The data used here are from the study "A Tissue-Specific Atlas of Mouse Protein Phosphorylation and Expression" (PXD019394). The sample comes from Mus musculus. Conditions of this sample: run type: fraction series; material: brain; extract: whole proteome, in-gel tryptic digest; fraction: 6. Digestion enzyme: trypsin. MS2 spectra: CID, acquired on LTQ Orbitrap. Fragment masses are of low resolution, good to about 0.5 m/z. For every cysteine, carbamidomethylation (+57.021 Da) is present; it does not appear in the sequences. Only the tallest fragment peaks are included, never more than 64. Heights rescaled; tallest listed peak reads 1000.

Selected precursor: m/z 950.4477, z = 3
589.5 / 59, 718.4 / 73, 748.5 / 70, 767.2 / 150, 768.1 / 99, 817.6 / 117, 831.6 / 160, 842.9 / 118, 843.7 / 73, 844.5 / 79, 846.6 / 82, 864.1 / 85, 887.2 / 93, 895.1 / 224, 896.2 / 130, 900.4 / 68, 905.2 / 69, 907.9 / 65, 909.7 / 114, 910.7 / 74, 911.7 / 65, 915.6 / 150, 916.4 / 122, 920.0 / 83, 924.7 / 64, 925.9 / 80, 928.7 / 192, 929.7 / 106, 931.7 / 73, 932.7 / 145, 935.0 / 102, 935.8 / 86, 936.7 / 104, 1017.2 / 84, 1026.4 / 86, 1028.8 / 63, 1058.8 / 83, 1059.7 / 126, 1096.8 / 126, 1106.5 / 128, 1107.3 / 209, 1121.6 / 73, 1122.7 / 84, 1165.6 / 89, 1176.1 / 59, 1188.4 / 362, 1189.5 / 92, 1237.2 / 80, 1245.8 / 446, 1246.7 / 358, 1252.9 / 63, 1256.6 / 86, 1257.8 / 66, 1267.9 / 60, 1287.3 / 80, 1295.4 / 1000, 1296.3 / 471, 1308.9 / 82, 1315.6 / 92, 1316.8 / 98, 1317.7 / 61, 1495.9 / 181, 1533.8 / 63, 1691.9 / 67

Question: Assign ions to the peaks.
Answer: y5 (589.5), y6 +E (718.4), y7 +V (817.6), y9 +IE (1059.7), y11 +QE (1316.8), y15²⁺ (842.9), y19²⁺ (1106.5), y20²⁺ +Y (1188.4), y21²⁺ +D (1245.8), y22²⁺ +V (1295.4), y22³⁺ (864.1), b8 (1028.8), b9 +H (1165.6), b13 (1533.8), b14²⁺ +Q (831.6), b17²⁺ +EIE (1017.2), b22²⁺ (1308.9), y8-H2O (928.7), b15-H2O²⁺ (887.2), y8-H2O M+1 (929.7), y11 M+1 (1317.7)

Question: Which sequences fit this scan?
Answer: FIVDYCETHPEAAQEIEVELELSK, 0.90

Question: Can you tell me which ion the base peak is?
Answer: Identity of m/z 1295.4: y22²⁺ - the last 22 residues (VDYCETHPEAAQEIEVELELSK), charge 2+.

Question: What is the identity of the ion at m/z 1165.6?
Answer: You are looking at b9 at m/z 1165.6, which corresponds to the first 9 residues (FIVDYCETH), charge 1+.